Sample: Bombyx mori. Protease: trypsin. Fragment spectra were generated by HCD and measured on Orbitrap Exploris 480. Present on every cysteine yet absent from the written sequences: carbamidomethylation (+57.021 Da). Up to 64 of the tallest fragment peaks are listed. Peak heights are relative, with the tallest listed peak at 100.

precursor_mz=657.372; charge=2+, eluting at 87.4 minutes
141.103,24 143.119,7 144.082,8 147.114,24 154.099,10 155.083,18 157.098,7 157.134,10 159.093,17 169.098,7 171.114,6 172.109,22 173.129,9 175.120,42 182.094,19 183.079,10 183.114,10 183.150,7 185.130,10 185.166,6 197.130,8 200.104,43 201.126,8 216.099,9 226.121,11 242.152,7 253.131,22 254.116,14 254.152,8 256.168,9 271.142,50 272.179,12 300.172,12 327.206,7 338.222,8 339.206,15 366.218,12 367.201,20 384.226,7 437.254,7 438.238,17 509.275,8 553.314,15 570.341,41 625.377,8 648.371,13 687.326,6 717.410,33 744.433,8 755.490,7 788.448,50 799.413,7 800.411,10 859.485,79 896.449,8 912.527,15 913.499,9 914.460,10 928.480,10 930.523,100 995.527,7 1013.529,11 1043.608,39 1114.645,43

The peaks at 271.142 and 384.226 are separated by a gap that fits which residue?
Gap 113.084: leucine or isoleucine (L/I), residue mass 113.084.

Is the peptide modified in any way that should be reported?
No.

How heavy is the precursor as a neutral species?
A neutral mass of 1312.729 Da follows from (m/z − 1.00728) × 2.

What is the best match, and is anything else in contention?
#1 QAALAAAFPQGIR (near certain)

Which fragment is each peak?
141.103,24[unassigned] 143.119,7[int GI-CO] 144.082,8[unassigned] 147.114,24[unassigned] 154.099,10[unassigned] 155.083,18[unassigned] 157.098,7[unassigned] 157.134,10[int AL-CO] 159.093,17[unassigned] 169.098,7[unassigned] 171.114,6[int GI] 172.109,22[a2] 173.129,9[unassigned] 175.120,42[y1] 182.094,19[b2-H2O] 183.079,10[b2-NH3] 183.114,10[unassigned] 183.150,7[unassigned] 185.130,10[int AL] 185.166,6[unassigned] 197.130,8[unassigned] 200.104,43[b2] 201.126,8[unassigned] 216.099,9[unassigned] 226.121,11[int PQ] 242.152,7[unassigned] 253.131,22[b3-H2O] 254.116,14[b3-NH3] 254.152,8[unassigned] 256.168,9[int AAL] 271.142,50[b3] 272.179,12[unassigned] 300.172,12[unassigned] 327.206,7[int AALA] 338.222,8[unassigned] 339.206,15[unassigned] 366.218,12[b4-H2O] 367.201,20[b4-NH3] 384.226,7[b4] 437.254,7[b5-H2O] 438.238,17[b5-NH3] 509.275,8[b6-NH3] 553.314,15[y5-NH3] 570.341,41[y5] 625.377,8[unassigned] 648.371,13[p-H2O²⁺] 687.326,6[unassigned] 717.410,33[y6] 744.433,8[unassigned] 755.490,7[unassigned] 788.448,50[y7] 799.413,7[unassigned] 800.411,10[unassigned] 859.485,79[y8] 896.449,8[unassigned] 912.527,15[unassigned] 913.499,9[y9-NH3] 914.460,10[unassigned] 928.480,10[unassigned] 930.523,100[y9] 995.527,7[unassigned] 1013.529,11[unassigned] 1043.608,39[y10] 1114.645,43[y11]

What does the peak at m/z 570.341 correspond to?
For m/z 570.341, the assignment is y5: the last 5 residues (PQGIR), charge 1+.

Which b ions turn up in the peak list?
b2, b3 and b4.

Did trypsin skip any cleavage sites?
Missed cleavages: none.

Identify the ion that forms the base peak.
The peak at m/z 930.523 is y9: the last 9 residues (AAAFPQGIR), charge 1+.